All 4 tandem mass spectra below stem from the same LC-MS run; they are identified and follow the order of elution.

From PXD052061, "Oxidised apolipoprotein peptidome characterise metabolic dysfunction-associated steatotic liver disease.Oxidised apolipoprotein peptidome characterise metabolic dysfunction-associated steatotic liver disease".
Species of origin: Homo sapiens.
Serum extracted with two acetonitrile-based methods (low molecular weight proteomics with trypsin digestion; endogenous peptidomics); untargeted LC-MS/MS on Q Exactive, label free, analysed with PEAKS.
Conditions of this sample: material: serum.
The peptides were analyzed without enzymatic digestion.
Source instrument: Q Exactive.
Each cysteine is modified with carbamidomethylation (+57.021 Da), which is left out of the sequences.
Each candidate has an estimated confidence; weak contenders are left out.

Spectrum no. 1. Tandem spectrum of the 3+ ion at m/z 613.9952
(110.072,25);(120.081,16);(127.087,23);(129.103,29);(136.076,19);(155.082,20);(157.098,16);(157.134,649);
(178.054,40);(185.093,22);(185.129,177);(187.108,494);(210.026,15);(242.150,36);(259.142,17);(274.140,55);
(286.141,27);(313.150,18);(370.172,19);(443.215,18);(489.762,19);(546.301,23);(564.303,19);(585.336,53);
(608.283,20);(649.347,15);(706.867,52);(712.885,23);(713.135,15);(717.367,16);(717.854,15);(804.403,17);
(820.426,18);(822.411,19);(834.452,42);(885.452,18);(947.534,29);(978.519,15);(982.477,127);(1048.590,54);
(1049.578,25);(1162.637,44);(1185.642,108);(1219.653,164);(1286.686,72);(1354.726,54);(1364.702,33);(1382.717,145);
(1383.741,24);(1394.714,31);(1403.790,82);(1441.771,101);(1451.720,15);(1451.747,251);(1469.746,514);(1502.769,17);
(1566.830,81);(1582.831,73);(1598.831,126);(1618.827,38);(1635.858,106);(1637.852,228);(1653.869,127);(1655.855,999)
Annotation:
187.108  y2
274.140  y3
834.452  y7
947.534  y8
1048.590  y9
1185.642  y10
1286.686  y11
1598.831  y14
1655.855  y15
185.129  b2
242.150  b3
1162.637  b11
1403.790  b13
1566.830  b14
1653.869  b15
1637.852  y15-18
1635.858  b15-18
157.134  a2
127.087  GP-28 internal
155.082  GP internal
157.098  PS-28 internal
185.093  PS internal
313.150  PSQ internal
370.172  GPSQ internal
110.072  immonium H
136.076  immonium Y
Call: AIGPSQTHTIRIQYSPA
Conf.: almost certain
Runners-up: none in contention
Modifications: none | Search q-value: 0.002 | Organism: Homo sapiens

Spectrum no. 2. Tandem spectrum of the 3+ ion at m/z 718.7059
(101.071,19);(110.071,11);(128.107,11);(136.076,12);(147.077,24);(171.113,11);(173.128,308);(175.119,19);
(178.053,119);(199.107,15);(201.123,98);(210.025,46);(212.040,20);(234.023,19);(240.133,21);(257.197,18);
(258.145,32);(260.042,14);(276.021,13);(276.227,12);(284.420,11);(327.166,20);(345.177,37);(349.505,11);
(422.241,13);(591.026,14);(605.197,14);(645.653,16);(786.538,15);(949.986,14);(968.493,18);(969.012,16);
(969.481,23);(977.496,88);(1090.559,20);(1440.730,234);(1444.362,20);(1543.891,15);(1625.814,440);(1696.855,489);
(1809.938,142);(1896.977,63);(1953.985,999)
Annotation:
175.119  y1
1440.730  y12
1625.814  y14
1696.855  y15
1809.938  y16
1896.977  y17
1953.985  y18
977.496  y18^2
201.123  b2
258.145  b3
345.177  b4
968.493  y18-18^2
240.133  b3-18
327.166  b4-18
173.128  a2
101.071  immonium Q
Call: TVGSLAGQPLQERAQAWGER
Conf.: highly likely
Runners-up: none in contention
Modifications: none | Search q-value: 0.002 | Organism: Homo sapiens

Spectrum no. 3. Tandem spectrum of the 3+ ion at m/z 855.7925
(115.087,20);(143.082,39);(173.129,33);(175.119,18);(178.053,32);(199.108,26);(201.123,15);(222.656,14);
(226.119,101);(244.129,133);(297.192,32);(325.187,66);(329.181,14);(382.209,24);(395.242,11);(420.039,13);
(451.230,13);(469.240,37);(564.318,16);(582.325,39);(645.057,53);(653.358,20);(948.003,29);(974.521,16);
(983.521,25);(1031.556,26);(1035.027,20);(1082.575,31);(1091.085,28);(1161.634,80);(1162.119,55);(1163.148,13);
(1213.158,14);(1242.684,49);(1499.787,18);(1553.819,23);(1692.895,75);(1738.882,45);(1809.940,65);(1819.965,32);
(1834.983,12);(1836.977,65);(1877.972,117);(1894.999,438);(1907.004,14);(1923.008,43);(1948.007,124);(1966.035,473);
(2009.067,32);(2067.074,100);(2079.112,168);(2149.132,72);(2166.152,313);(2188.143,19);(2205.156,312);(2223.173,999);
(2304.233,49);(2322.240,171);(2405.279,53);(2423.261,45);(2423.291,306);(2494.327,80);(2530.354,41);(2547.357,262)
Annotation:
175.119  y1
222.656  y3^2
1242.684  y10
1499.787  y12
1894.999  y16
948.003  y16^2
1966.035  y17
983.521  y17^2
2079.112  y18
2166.152  y19
2223.173  y20
2322.240  y21
1161.634  y21^2
2423.291  y22
2494.327  y23
143.082  b2
244.129  b3
1692.895  y14-17
1819.965  y15-18
1877.972  y16-17
974.521  y17-18^2
1031.556  y18-17^2
2149.132  y19-17
2205.156  y20-18
2304.233  y21-18
2405.279  y22-18
226.119  b3-18
325.187  b4-18
382.209  b5-18
469.240  b6-18
582.325  b7-18
653.358  b8-18
115.087  a2
173.129  TV-28 internal
201.123  TV internal
329.181  ATVG internal
Call: AATVGSLAGQPLQERAQAWGERLR
Conf.: almost certain
Runners-up: none in contention
Modifications: none | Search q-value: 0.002 | Organism: Homo sapiens

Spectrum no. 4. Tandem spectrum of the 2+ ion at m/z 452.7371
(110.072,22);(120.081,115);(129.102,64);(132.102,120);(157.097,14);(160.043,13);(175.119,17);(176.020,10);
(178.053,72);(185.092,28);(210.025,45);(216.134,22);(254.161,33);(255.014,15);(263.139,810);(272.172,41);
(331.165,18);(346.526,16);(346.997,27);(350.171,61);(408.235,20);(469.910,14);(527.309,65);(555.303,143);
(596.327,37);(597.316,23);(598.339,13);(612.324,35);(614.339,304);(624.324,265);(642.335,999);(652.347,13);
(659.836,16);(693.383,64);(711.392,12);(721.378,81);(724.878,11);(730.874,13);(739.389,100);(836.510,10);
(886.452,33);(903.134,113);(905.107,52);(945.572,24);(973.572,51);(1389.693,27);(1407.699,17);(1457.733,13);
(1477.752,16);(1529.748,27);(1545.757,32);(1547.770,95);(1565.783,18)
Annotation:
263.139  y2
350.171  y3
254.161  b2
408.235  b4
555.303  b5
642.335  b6
739.389  b7
624.324  b6-18
721.378  b7-18
527.309  a5
614.339  a6
711.392  a7
157.097  SP-28 internal
185.092  SP internal
120.081  immonium F
Call: RPPGFSPF
Conf.: highly likely
Runners-up: none in contention
Modifications: none | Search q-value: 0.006 | Organism: Homo sapiens